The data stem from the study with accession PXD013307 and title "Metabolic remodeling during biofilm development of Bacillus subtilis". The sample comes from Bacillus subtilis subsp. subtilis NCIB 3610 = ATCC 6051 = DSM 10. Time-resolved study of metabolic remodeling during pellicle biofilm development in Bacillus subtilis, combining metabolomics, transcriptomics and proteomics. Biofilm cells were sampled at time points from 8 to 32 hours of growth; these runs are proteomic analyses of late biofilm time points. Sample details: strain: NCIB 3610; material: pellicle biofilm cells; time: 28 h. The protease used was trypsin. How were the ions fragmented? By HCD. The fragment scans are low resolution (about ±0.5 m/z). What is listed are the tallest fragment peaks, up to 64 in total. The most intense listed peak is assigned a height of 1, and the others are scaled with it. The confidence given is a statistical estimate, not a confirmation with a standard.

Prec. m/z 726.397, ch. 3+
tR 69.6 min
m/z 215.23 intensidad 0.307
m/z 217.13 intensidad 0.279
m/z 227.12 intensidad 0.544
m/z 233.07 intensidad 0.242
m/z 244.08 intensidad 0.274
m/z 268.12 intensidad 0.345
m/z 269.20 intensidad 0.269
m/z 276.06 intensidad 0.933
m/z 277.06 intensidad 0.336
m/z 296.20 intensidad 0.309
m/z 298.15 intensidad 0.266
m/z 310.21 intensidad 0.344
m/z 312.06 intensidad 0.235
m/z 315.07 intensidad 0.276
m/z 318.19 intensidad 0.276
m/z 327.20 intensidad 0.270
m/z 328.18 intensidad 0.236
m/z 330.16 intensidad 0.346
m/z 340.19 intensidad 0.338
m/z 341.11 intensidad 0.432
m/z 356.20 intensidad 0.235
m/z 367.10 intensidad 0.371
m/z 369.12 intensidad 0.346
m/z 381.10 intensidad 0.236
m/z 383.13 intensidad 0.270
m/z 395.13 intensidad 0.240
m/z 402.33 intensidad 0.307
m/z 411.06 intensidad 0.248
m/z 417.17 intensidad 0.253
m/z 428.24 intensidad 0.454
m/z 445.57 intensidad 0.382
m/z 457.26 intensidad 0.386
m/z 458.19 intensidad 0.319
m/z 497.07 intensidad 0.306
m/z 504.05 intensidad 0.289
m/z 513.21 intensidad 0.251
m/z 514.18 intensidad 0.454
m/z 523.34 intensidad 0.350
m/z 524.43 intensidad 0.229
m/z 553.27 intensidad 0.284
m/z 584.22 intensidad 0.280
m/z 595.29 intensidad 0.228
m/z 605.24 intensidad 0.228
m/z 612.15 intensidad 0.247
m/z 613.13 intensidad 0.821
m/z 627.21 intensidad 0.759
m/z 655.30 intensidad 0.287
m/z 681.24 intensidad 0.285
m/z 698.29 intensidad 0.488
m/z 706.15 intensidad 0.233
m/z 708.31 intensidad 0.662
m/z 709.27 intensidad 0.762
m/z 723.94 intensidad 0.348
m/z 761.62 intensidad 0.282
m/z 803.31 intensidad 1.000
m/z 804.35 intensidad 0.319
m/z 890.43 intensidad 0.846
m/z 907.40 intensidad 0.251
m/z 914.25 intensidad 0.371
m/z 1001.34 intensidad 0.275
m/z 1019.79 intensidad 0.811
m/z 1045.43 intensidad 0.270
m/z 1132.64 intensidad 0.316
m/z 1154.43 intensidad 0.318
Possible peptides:
#1 ITNELLTFLLESPTTLDTR	secure
Matched intensity: 25%
Backbone bonds with an ion: 8 of 18
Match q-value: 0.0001
Protein: Uncharacterized membrane protein YobI (yobI, O34784)
Protein's organism: Bacillus subtilis
Peak identities: 215.23 (b2); 276.06 (y2); 312.06 (b3-NH3); 402.33 (y7²⁺); 504.05 (y4); 523.34 (b9²⁺); 553.27 (b5-H2O); 605.24 (y5); 706.15 (y6); 803.31 (y7); 804.35 (y7+i); 890.43 (y8); 1045.43 (b9); 1132.64 (y10)